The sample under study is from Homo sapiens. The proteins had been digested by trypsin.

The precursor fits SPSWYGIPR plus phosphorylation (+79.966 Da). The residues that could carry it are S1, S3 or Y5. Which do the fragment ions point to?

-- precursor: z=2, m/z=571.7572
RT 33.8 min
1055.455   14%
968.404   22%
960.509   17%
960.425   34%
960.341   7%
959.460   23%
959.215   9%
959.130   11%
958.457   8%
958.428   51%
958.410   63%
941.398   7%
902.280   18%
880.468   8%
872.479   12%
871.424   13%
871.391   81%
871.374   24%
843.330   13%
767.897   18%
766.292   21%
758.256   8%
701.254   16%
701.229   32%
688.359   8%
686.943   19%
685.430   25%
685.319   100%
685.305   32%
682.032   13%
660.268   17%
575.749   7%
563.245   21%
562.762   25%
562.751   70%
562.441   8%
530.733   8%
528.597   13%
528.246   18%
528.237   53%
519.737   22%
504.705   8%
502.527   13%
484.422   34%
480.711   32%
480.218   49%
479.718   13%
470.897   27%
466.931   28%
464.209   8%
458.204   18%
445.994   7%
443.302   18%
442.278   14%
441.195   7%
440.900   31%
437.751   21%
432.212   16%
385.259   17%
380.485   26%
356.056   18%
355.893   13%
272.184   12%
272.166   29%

Modification at Y5 explains b4 at 458.204, y5 at 685.305 and y6 at 871.391; modification at S3 does not. With the modification on Y5 there is a fit to y8^2 at 528.237, y6 at 871.391 and y7 at 958.410; with it on S1 there is not. The site is Y5: SPSWY(+79.97)GIPR.

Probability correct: 0.99
Fragment matches: 871.391: y6, 562.751: parent-H2O^2, 958.410: y7, 528.237: y8^2, 685.305: y5, 701.229: b5, 968.404: b8, 563.245: parent-NH3^2, 458.204: b4, 385.259: y3, 442.278: y4, 1055.455: y8, 479.718: y7^2, 758.256: b6, 941.398: y7-NH3